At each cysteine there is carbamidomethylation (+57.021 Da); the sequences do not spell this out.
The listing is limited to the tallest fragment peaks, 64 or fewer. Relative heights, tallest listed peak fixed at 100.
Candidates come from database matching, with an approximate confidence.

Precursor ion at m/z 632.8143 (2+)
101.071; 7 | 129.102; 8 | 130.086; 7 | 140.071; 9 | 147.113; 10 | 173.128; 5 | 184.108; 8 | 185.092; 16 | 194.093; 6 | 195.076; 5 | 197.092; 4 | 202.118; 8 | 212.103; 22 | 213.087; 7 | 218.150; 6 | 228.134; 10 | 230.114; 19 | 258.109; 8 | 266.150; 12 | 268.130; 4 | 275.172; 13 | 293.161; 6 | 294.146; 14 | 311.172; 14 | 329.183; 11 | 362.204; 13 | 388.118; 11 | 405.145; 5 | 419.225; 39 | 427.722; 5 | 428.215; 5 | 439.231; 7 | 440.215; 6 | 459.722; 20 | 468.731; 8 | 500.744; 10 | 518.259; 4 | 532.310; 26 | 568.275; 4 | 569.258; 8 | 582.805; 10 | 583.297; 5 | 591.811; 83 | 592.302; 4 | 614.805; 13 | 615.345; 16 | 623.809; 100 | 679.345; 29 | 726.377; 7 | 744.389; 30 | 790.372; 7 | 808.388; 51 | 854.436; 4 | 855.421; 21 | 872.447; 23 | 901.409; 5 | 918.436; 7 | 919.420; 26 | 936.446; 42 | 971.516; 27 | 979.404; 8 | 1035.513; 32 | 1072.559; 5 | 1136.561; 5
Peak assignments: 101.071 [a1]; 129.102 [y1-H2O]; 130.086 [y1-NH3]; 147.113 [y1]; 202.118 [a2]; 212.103 [b2-H2O]; 213.087 [b2-NH3]; 218.150 [y2]; 228.134 [int. VQ]; 230.114 [b2]; 258.109 [int. QE]; 275.172 [y3]; 311.172 [b3-H2O]; 329.183 [b3]; 362.204 [y4]; 405.145 [int. QEM(ox)]; 419.225 [y5]; 439.231 [b4-H2O]; 440.215 [b4-NH3]; 459.722 [y9-H2O^2]; 468.731 [y9^2]; 518.259 [y10^2]; 532.310 [y6]; 568.275 [b5-H2O]; 569.258 [b5-NH3]; 615.345 [y7-CH4SO]; 623.809 [precursor-H2O^2]; 679.345 [y7]; 744.389 [y8-CH4SO]; 790.372 [y8-H2O]; 808.388 [y8]; 872.447 [y9-CH4SO]; 918.436 [y9-H2O]; 919.420 [y9-NH3]; 936.446 [y9]; 971.516 [y10-CH4SO]; 1035.513 [y10]; 1072.559 [y11-CH4SO]; 1136.561 [y11]
Peptide: QTVQEM(ox)LGSGAK 0.99
Modifications: oxidation on M6
Precursor error: +0.9 ppm
Explained intensity: 71%
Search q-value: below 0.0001

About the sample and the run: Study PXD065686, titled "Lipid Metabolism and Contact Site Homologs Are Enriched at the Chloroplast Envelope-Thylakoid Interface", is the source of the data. The biological source of the sample is Lathyrus oleraceus. Recorded for this sample: material: chloroplast membrane fraction; extract: sucrose gradient membrane fraction, in-gel tryptic digest. Proteins were proteolysed with trypsin. Measured on Orbitrap Eclipse.